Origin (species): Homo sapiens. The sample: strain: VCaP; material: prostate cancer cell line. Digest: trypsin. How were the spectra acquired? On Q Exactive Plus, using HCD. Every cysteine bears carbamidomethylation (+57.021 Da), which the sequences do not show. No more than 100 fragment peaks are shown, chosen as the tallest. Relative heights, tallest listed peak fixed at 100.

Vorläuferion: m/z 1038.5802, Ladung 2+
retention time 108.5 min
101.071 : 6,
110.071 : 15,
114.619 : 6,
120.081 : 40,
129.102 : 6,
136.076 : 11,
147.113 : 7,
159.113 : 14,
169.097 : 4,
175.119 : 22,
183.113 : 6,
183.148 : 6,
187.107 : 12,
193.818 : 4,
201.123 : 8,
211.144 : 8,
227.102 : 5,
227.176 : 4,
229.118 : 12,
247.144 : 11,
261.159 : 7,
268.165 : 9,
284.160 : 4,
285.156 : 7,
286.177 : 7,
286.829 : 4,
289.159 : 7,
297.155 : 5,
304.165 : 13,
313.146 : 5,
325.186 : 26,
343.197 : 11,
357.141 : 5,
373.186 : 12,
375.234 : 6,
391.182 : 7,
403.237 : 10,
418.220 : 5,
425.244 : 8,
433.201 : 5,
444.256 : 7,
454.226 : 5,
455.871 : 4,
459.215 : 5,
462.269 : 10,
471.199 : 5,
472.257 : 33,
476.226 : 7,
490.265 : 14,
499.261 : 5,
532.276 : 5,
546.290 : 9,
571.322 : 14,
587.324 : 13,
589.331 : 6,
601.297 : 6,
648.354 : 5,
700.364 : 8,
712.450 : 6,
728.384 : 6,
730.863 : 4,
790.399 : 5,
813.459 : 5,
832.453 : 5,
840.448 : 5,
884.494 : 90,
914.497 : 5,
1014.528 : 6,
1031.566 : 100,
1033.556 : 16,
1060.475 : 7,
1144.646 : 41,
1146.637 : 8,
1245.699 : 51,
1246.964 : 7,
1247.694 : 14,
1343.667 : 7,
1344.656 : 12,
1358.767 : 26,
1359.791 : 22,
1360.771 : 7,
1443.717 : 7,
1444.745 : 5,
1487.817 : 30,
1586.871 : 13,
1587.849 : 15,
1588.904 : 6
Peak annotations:
- 175.119: y1
- 289.159: y2
- 587.324: y5
- 884.494: y8
- 1031.566: y9
- 1144.646: y10
- 1245.699: y11
- 1358.767: y12
- 1487.817: y13
- 1586.871: y14
- 187.107: b2
- 286.177: b3
- 343.197: b4
- 490.265: b5
- 589.331: b6
- 499.261: y4-NH3
- 1014.528: y9-NH3
- 169.097: b2-H2O
- 268.165: b3-H2O
- 325.186: b4-H2O
- 472.257: b5-H2O
- 571.322: b6-H2O
- 700.364: b7-H2O
- 813.459: b8-H2O
- 914.497: b9-H2O
- 159.113: a2
- 462.269: a5
- 183.113: internal TV-H2O
- 201.123: internal TV
- 229.118: internal VE
- 247.144: internal FV
- 261.159: internal IF
- 285.156: internal VAN
- 304.165: internal VGF
- 120.081: imm. F
Interpretation: SVVGFVELTIFPTVANLNR (prob. 99%)
Mods: none; Formula: C96H154N24O27; Calculated monoisotopic mass: 2075.1415 Da; Organism: Homo sapiens; Observed mass: 2075.146 Da